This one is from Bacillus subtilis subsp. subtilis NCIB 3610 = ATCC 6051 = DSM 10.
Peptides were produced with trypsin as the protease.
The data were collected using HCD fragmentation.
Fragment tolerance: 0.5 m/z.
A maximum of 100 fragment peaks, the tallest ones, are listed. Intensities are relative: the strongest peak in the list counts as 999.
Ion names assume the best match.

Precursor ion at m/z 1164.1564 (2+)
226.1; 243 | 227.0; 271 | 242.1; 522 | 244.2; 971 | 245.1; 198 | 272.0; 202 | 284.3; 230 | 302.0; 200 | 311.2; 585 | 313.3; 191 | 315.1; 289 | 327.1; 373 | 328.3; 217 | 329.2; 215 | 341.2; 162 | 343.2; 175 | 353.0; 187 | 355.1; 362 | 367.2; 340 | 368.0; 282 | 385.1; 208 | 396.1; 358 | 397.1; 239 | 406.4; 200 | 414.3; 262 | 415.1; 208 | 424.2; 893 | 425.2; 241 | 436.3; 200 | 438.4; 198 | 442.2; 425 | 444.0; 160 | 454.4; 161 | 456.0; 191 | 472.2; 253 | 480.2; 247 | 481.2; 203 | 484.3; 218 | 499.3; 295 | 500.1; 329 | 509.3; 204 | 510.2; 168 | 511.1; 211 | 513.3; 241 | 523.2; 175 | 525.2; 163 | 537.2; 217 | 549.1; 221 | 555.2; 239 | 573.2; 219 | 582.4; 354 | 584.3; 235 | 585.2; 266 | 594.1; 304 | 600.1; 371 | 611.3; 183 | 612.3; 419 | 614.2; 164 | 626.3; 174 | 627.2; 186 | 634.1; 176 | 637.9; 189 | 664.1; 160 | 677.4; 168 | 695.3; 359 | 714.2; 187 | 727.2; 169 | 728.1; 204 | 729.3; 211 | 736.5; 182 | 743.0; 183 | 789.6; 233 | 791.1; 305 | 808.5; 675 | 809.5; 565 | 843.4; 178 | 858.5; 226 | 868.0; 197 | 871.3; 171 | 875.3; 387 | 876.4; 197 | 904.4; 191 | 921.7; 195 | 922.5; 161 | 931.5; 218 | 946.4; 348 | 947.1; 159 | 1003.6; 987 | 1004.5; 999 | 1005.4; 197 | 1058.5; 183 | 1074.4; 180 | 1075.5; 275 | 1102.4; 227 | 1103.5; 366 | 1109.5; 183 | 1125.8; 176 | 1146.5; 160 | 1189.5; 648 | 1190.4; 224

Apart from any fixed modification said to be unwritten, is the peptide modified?
No modifications to list.

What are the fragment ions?
244.2,y2 +PK
315.1,y3 +A
500.1,y5 +NA
875.3,y8 +FEV
946.4,y9 +A
1003.6,y10 +G
1102.4,y11 +V
1189.5,y12 +S
858.5,y17(2+)
242.1,b3 +IAG
355.1,b4 +L
442.2,b5 +S
555.2,b6 +L
612.3,b7 +G
226.1,y2-H2O
424.2,b5-H2O
537.2,b6-H2O
808.5,b9-H2O
327.1,a4
425.2,b5-H2O M+1
876.4,y8 M+1
1190.4,y12 M+1

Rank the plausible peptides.
IAGLSLGLTIAQSVGAFEVNAAPK 99%

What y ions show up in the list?
y2, y3, y5, y8, y9, y10, y11, y12 and y17.

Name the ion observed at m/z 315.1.
mz=315.1; ion=y3; description=the last 3 residues (APK), charge 1+

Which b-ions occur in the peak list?
b3, b4, b5, b6 and b7.